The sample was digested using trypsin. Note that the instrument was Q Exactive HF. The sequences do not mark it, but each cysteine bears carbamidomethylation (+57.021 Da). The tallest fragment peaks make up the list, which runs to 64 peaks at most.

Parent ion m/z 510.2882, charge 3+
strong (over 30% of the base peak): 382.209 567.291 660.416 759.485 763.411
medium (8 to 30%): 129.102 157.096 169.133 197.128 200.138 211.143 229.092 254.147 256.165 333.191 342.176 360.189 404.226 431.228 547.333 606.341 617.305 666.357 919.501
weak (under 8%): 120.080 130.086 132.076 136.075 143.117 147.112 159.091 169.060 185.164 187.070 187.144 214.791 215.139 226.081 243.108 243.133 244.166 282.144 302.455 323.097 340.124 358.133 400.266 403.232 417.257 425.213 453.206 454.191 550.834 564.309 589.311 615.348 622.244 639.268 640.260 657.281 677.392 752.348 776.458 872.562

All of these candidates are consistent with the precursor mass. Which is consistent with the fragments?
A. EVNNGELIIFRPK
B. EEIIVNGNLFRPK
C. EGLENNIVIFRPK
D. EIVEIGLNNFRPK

Answer: C
Matched fragment ions of the b and y series: 5 for A, 5 for B, 11 for C and 5 for D.

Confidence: 99%
Fragment ions:
147.11,y1
244.17,y2
400.27,y3
547.33,y4
660.42,y5
759.49,y6
872.56,y7
550.83,y9++
615.35,y10++
187.07,b2
657.28,b6
129.10,y1-H2O
130.09,y1-NH3
606.34,y10-H2O++
169.06,b2-H2O
282.14,b3-H2O
639.27,b6-H2O
640.26,b6-NH3
752.35,b7-H2O
340.12,int ENN-H2O
342.18,int NNI
358.13,int ENN
417.26,int IFR
120.08,F immonium